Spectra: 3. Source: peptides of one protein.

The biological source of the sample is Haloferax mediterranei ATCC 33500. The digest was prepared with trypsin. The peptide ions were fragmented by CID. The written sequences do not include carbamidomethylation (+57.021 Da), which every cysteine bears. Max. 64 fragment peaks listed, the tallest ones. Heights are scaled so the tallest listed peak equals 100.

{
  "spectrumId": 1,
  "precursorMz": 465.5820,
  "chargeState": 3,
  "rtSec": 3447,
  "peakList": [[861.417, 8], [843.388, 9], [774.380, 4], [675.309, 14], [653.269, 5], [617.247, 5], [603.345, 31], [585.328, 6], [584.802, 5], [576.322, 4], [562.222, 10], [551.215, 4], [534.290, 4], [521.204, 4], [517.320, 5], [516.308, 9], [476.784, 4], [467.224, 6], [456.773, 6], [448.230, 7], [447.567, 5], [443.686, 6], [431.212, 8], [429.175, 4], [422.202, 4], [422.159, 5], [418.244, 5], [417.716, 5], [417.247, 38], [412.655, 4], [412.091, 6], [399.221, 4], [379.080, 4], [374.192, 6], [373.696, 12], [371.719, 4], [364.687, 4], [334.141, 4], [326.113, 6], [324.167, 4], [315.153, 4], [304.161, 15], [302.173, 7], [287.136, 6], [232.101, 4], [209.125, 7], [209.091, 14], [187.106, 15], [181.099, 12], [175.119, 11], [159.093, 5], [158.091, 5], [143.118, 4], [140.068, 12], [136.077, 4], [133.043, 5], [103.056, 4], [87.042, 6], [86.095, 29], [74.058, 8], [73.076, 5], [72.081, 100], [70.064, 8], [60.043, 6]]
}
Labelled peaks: 175.119 [y1+ +R] | 304.161 [y2+ +E] | 417.247 [y3+ +L] | 209.125 [y3++] | 516.308 [y4+ +V] | 603.345 [y5+ +S] | 302.173 [y5++] | 476.784 [y8++ +HLV] | 534.290 [y9++ +D] | 158.091 [y1-NH3+] | 287.136 [y2-NH3+] | 585.328 [y5-H2O+] | 209.091 [b2-H2O+] | 562.222 [b5-H2O+] | 675.309 [b6-H2O+] | 774.380 [b7-H2O+] | 861.417 [b8-H2O+] | 431.212 [b8-H2O++] | 187.106 [internal VS] | 467.224 [internal TDHL] | 60.043 [immonium S] | 70.064 [immonium P] | 72.081 [immonium V] | 86.095 [immonium L/I]
Rank 1: EPTDHLVSVLER [near certain]

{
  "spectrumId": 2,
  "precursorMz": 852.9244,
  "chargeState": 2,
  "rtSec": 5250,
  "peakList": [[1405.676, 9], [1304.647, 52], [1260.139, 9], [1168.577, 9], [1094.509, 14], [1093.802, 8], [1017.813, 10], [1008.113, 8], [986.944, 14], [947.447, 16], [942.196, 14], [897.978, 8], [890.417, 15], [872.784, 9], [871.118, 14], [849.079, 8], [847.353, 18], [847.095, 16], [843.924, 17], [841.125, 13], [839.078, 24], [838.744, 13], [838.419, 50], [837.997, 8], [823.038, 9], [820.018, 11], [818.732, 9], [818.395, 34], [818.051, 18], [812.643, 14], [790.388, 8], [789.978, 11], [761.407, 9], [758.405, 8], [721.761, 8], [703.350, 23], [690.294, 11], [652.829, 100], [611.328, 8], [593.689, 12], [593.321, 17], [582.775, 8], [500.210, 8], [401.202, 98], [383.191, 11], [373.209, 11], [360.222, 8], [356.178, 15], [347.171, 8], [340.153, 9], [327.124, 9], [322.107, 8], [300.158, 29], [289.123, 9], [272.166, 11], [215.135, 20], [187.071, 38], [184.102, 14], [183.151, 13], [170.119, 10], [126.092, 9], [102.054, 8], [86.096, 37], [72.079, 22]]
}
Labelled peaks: 347.171 [y3+ +DGR] | 690.294 [y6+ +DEV] | 890.417 [y8+ +SL] | 947.447 [y9+ +G] | 1094.509 [y10+ +F] | 1304.647 [y12+ +PL] | 652.829 [y12++] | 1405.676 [y13+ +T] | 703.350 [y13++] | 187.071 [b2+ +GE] | 300.158 [b3+ +L] | 401.202 [b4+ +T] | 611.328 [b6+ +PL] | 758.405 [b7+ +F] | 383.191 [b4-H2O+] | 593.321 [b6-H2O+] | 373.209 [a4+] | 843.924 [prec-H2O++] | 72.079 [immonium V] | 86.096 [immonium L/I] | 102.054 [immonium E]
Rank 1: GELTPLFGSLDEVDGR [near certain]

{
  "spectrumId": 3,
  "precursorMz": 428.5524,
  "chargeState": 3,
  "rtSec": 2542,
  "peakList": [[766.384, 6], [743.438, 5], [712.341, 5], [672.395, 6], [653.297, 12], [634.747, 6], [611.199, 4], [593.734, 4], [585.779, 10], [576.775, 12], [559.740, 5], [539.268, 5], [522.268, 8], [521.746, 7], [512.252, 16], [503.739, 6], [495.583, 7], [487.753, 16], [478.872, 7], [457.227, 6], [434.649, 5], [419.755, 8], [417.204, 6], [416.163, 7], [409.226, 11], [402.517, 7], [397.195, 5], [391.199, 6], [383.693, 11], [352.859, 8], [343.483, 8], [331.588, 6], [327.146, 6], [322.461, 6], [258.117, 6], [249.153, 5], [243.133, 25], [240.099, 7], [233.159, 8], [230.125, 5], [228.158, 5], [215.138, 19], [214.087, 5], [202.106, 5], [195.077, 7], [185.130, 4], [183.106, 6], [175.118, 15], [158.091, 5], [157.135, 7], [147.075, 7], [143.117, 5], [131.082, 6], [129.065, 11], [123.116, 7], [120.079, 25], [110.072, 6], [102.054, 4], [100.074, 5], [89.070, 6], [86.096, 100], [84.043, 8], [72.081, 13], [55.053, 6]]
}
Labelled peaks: 175.118 [y1+ +R] | 409.226 [y3+ +HP] | 653.297 [y5+ +DE] | 766.384 [y6+ +L] | 383.693 [y6++] | 457.227 [y7++ +F] | 585.779 [y9++ +EQ] | 243.133 [b2+ +LE] | 158.091 [y1-NH3+] | 512.252 [y8-H2O++] | 576.775 [y9-H2O++] | 215.138 [a2+] | 84.043 [immonium E-H2O] | 86.096 [immonium L/I] | 102.054 [immonium E] | 110.072 [immonium H] | 120.079 [immonium F]
Rank 1: LEQFLDEHPR [near certain]

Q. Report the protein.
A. Cytoplasmic chaperone TorD family protein (torD, I3R6P1).

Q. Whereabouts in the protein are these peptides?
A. EPTDHLVSVLER (47-58), GELTPLFGSLDEVDGR (59-74), LEQFLDEHPR (159-168).

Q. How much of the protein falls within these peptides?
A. 19%, that is 38 of 200 residues.